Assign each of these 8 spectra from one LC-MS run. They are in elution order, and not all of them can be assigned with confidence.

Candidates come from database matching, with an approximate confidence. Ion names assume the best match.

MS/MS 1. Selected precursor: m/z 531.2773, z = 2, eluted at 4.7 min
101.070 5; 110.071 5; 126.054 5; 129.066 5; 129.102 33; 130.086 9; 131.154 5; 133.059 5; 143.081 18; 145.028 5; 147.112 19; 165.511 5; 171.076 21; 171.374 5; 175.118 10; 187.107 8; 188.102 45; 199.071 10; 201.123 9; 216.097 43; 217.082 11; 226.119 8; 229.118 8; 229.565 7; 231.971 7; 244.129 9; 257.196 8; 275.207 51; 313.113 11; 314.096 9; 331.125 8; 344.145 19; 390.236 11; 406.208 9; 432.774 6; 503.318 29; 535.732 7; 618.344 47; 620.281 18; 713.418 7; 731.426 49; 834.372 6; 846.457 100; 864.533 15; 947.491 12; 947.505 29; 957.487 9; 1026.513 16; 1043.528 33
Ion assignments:
y1-H2O: 129.10
y1-NH3: 130.09
y1: 147.11
a2: 188.10
b2-NH3: 199.07
DL-CO internal: 201.12
b2: 216.10
TD internal: 217.08
DL internal: 229.12
DK internal: 244.13
y2-H2O: 257.20
y2: 275.21
b3-H2O: 313.11
b3-NH3: 314.10
b3: 331.13
DLD internal: 344.15
y3: 390.24
y4: 503.32
y5: 618.34
y6-H2O: 713.42
y6: 731.43
y7: 846.46
y8: 947.51
Rank 1: NTDLDLDKK (prob. 0.50); or NTDIDLDKK (prob. 0.50)

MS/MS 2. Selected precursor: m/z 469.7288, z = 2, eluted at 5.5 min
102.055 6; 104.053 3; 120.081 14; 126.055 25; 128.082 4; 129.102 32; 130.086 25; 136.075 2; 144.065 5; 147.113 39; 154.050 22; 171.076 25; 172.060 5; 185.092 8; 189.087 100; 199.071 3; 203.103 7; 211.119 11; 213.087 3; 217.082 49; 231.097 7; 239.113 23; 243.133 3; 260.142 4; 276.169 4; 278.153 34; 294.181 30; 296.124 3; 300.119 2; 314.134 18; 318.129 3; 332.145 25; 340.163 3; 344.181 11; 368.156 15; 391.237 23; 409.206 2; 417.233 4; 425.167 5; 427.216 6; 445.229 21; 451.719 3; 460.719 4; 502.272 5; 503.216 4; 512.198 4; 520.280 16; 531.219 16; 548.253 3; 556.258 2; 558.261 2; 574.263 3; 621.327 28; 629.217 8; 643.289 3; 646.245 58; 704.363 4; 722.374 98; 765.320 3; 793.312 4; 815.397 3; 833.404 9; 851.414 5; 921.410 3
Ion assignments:
immonium E: 102.06
immonium M: 104.05
y1-H2O: 129.10
y1-NH3: 130.09
y1: 147.11
TT-H2O internal: 185.09
a2: 189.09
b2-H2O: 199.07
TT internal: 203.10
ET-H2O internal: 213.09
b2: 217.08
ET internal: 231.10
EL internal: 243.13
y2-H2O: 260.14
y2: 278.15
b3-H2O: 300.12
ETT-H2O internal: 314.13
b3: 318.13
ETT internal: 332.15
TEL internal: 344.18
y3: 391.24
TTEL internal: 445.23
precursor-H2O²⁺: 460.72
y4-H2O: 502.27
y4: 520.28
y5: 621.33
b6-H2O: 643.29
y6-H2O: 704.36
y6: 722.37
y7-H2O: 833.40
y7: 851.41
Rank 1: SETTELMK (prob. 0.99)
Explained intensity: 65%
Cleavages seen: 7 of 7

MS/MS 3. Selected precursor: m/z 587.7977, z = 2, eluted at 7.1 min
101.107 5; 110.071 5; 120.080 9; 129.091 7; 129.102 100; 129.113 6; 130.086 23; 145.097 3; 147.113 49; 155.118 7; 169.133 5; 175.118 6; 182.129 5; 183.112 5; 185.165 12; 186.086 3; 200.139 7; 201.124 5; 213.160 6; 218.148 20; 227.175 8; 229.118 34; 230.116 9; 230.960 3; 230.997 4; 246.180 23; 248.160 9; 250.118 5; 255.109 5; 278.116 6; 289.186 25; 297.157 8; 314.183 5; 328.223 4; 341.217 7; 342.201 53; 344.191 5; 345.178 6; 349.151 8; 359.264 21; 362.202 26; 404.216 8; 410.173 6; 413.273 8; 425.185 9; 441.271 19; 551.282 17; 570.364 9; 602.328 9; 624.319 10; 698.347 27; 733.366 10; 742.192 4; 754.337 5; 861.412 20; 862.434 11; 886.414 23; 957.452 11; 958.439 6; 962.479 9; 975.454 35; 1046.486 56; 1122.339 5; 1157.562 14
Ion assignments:
a1: 101.11
immonium F: 120.08
y1-H2O: 129.10
y1-NH3: 130.09
y1: 147.11
b2-H2O: 182.13
b2-NH3: 183.11
AN internal: 186.09
b2: 200.14
y2-NH3: 201.12
y2: 218.15
NY-CO internal: 250.12
NY internal: 278.12
y3: 289.19
b3-NH3: 297.16
b3: 314.18
ANY internal: 349.15
y4: 404.22
FFD internal: 410.17
y5: 551.28
b5: 624.32
y6: 698.35
y7: 861.41
b7: 886.41
b8: 957.45
y8-NH3: 958.44
y8: 975.45
y9: 1046.49
Rank 1: KANYFFDAAK (prob. 0.99)
Explained intensity: 57%
Cleavages seen: 9 of 9

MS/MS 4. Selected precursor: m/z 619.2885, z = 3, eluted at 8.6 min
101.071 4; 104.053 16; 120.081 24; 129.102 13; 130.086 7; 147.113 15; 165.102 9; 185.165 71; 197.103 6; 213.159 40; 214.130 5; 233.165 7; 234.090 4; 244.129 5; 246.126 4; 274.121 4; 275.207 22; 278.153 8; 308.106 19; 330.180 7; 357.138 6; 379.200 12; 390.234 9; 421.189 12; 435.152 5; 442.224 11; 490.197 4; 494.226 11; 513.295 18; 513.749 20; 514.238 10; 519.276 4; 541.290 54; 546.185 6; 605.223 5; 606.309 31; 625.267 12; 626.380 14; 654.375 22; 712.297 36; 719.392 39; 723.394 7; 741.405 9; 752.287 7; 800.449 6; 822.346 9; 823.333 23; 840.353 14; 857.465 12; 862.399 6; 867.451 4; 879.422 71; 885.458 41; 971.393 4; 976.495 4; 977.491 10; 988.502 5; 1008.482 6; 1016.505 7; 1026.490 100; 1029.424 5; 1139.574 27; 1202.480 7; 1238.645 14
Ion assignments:
immonium Q: 101.07
immonium M: 104.05
y1-H2O: 129.10
y1-NH3: 130.09
y1: 147.11
b2-NH3: 197.10
b2: 214.13
y2: 278.15
y3: 379.20
SMDT internal: 435.15
b4: 442.22
y4: 494.23
a5: 513.30
b5: 541.29
y5: 625.27
a6: 626.38
b6: 654.38
y6: 712.30
b7-H2O: 723.39
b7: 741.41
y7-H2O: 822.35
y7-NH3: 823.33
y7: 840.35
a9: 857.47
b9-H2O: 867.45
b9: 885.46
y8: 971.39
a10: 988.50
b10: 1016.51
y11: 1202.48
Rank 1: GRPMVISSGMQSMDTMK (prob. 0.99)
Explained intensity: 40%
Cleavages seen: 13 of 16

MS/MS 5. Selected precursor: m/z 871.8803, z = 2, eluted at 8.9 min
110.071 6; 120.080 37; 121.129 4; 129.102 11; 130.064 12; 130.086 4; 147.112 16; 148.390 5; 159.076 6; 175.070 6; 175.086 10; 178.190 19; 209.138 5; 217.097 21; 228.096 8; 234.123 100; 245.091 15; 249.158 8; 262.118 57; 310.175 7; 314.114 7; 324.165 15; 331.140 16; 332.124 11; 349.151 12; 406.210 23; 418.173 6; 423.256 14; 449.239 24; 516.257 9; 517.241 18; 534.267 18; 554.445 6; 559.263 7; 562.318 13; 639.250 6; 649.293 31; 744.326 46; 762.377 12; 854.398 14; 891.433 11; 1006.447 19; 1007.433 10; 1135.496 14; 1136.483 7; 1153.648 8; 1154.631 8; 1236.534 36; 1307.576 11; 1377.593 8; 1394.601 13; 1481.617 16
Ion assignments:
immonium F: 120.08
y1-H2O: 129.10
y1-NH3: 130.09
y1: 147.11
SA internal: 159.08
SS internal: 175.07
a2: 234.12
b2-NH3: 245.09
b2: 262.12
b3-H2O: 331.14
b3-NH3: 332.12
b3: 349.15
y3: 406.21
b4-H2O: 418.17
y4-H2O: 516.26
y4-NH3: 517.24
y4: 534.27
y5: 649.29
y6: 762.38
y8: 1006.45
y9: 1135.50
y10: 1236.53
y11: 1307.58
y12-NH3: 1377.59
y12: 1394.60
y13: 1481.62
Rank 1: NFSSATEDEIDQC(+57.02)VK (prob. 0.99)
Explained intensity: 63%
Cleavages seen: 11 of 14

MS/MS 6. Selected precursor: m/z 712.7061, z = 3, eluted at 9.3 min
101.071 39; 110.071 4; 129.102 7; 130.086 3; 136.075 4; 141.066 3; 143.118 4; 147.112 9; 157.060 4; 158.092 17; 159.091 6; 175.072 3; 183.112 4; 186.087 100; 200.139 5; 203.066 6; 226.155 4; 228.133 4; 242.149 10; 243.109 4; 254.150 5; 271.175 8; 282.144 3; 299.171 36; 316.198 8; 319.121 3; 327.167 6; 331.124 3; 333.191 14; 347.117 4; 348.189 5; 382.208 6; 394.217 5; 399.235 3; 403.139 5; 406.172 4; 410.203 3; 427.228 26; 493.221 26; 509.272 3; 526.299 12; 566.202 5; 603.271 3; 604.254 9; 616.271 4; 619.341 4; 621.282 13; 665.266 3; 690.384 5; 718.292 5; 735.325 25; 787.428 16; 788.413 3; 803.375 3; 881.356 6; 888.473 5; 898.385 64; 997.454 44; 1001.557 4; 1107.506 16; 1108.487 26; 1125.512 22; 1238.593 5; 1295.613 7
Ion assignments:
immonium Q: 101.07
immonium H: 110.07
y1-H2O: 129.10
y1-NH3: 130.09
y1: 147.11
a2: 175.07
b2: 203.07
b3: 331.12
y3: 348.19
y8²⁺: 394.22
y6: 619.34
y7: 690.38
y8: 787.43
y9: 888.47
y10: 1001.56
Rank 1: SDQQAQVHQLLTPASAISNK (prob. 0.90)
Explained intensity: 16%
Cleavages seen: 9 of 19

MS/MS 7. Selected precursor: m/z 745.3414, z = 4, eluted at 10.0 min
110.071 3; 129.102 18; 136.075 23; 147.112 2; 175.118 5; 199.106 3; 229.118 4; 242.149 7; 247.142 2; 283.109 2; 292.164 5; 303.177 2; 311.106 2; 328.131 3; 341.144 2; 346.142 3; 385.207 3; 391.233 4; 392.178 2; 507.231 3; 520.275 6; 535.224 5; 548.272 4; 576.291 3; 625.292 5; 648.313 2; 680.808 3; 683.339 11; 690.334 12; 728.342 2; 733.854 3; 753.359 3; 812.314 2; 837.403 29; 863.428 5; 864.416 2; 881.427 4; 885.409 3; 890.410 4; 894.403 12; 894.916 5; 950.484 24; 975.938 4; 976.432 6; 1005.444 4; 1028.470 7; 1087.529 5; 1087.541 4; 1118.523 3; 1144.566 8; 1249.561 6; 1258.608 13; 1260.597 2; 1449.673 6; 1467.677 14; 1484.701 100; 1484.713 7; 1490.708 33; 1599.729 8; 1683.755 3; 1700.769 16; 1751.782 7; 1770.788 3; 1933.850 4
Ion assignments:
immonium H: 110.07
immonium Y: 136.08
y1: 175.12
PT internal: 199.11
VE internal: 229.12
IQ internal: 242.15
M(+15.99)Y-CO internal: 283.11
b2: 292.16
y2: 303.18
M(+15.99)Y internal: 311.11
PTM(+15.99)-H2O internal: 328.13
PEN internal: 341.14
PTM(+15.99) internal: 346.14
b3: 391.23
VEY internal: 392.18
b4: 520.28
PENGH internal: 535.22
y4: 576.29
b5: 683.34
y5: 690.33
y12-H2O²⁺: 733.85
y6: 837.40
b7-H2O: 863.43
b7-NH3: 864.42
y15-H2O²⁺: 885.41
y15²⁺: 894.40
y7: 950.48
y16²⁺: 975.94
y16²⁺ isotope: 976.43
b8: 1028.47
y8: 1087.54
y9: 1144.57
y10: 1258.61
y12-NH3: 1467.68
y12: 1484.70
y13: 1599.73
y14-NH3: 1683.76
y14: 1700.77
y15-NH3: 1770.79
y16-NH3: 1933.85
Rank 1: YKVEYPTM(+15.99)YSTDPENGHIFNC(+57.02)IQR (prob. 0.99)
Explained intensity: 73%
Cleavages seen: 18 of 23

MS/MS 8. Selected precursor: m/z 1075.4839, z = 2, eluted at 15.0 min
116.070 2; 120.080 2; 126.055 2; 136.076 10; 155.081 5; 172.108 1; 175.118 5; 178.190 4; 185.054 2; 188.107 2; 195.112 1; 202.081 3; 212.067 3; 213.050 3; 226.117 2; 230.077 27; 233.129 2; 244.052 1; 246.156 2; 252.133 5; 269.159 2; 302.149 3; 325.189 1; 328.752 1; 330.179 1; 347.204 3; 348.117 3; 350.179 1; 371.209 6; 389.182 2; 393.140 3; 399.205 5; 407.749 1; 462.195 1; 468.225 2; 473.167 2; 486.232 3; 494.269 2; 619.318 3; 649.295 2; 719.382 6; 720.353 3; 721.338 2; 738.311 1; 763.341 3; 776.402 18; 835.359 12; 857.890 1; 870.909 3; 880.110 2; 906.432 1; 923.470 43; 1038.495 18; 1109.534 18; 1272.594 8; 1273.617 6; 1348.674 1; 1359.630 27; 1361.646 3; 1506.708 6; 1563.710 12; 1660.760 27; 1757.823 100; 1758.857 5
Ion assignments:
immonium F: 120.08
immonium Y: 136.08
PG internal: 155.08
y1: 175.12
PP internal: 195.11
a2: 202.08
b2-H2O: 212.07
b2-NH3: 213.05
PQ internal: 226.12
b2: 230.08
y2: 246.16
PPG internal: 252.13
PGF internal: 302.15
y3-NH3: 330.18
y3: 347.20
PGFS internal: 389.18
b3: 393.14
PPGF internal: 399.21
b4-NH3: 473.17
PPGFS internal: 486.23
y4: 494.27
PPGFSY internal: 649.30
y6: 719.38
y7: 776.40
y16-NH3²⁺: 870.91
y8: 923.47
y9: 1038.50
y10: 1109.53
y11: 1272.59
y12: 1359.63
y13: 1506.71
y14: 1563.71
y15: 1660.76
y16: 1757.82
Rank 1: DNYPPGFSYADFGPQFTAR (prob. 0.99)
Explained intensity: 83%
Cleavages seen: 16 of 18

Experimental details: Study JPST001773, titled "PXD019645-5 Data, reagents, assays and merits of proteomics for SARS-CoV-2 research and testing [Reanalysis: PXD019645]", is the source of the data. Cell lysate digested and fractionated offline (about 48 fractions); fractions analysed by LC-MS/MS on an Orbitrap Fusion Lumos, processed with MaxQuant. Proteolysis: trypsin. The spectra were recorded on Orbitrap Fusion Lumos.